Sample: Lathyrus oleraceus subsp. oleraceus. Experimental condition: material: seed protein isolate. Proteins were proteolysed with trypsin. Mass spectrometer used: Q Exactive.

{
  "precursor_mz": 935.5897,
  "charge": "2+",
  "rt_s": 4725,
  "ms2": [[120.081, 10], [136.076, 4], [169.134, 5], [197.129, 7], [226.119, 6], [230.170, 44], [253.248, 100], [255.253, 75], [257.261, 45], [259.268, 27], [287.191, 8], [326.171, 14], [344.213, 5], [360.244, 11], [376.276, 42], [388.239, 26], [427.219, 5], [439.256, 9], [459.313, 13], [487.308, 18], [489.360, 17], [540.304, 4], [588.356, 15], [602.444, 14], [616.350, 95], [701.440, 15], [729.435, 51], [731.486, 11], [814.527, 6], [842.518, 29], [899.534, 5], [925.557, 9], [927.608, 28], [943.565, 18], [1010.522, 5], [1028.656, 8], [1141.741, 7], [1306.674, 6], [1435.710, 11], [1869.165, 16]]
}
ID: [+229.1629]-GTVEIITPVELIK[+229.1629]
Conf.: confident, 99%
Competing matches: none close
Formula: C81[13C]8H154N16[15N]2O24
Monoisotopic mass: 1869.1592 Da
Matched intensity: 62%
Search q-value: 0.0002
Measured neutral mass: 1869.165 Da
Residues the ladder does not order: P8-V9
Fragment matches: 616.35 -> b4, 729.44 -> b5, 230.17 -> cleaved tag, 376.28 -> y1, 842.52 -> b6, 927.61 -> y6, 388.24 -> b2, 487.31 -> b3, 943.57 -> b7, 489.36 -> y2, 588.36 -> a4, 701.44 -> a5, 602.44 -> y3, 326.17 -> int(PVE), 459.31 -> a3, 360.24 -> a2, 731.49 -> y4, 439.26 -> int(PVEL), 925.56 -> b7-H2O, 287.19 -> b1, 1028.66 -> y7, 1141.74 -> y8, 197.13 -> int(PV), 814.53 -> a6, 169.13 -> int(PV-CO), 427.22 -> int(TPVE)